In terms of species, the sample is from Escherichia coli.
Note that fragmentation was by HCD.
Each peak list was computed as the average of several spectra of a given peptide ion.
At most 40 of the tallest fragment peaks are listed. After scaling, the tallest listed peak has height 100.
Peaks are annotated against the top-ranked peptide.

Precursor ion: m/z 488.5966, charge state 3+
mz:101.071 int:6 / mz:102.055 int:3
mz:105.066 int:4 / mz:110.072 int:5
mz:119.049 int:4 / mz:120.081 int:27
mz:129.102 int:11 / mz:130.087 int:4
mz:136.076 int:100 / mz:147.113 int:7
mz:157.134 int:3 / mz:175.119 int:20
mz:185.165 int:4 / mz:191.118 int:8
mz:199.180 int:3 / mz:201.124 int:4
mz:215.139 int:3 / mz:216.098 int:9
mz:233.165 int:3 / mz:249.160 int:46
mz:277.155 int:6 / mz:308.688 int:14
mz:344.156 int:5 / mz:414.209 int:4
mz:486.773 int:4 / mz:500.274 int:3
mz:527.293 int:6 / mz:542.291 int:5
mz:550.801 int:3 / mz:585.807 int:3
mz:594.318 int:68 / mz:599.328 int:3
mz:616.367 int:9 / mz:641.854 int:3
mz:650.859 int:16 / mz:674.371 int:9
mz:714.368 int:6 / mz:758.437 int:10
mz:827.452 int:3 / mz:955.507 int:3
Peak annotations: {"175.119": "y(1) +R", "616.367": "y(4) +VWR", "308.688": "y(4)^2+", "486.773": "y(7)^2+ +QID", "550.801": "y(8)^2+ +Q", "594.318": "y(9)^2+ +S", "650.859": "y(10)^2+ +L", "277.155": "b(2) +YL", "500.274": "y(3)-NH3", "714.368": "y(5)-NH3", "827.452": "y(6)-NH3", "955.507": "y(7)-NH3", "542.291": "y(8)-NH3^2+", "585.807": "y(9)-NH3^2+", "641.854": "y(10)-H2O^2+", "249.160": "a(2)", "201.124": "int. LS", "216.098": "int. SQ", "344.156": "int. SQQ", "101.071": "Q immonium", "136.076": "Y immonium"}
Call: YLSQQIDVWRR
Match probability: 99%
Also possible: none
Calculated mass: 1462.7681 Da; Backbone bonds with an ion: 6 of 10; Taxon: Escherichia coli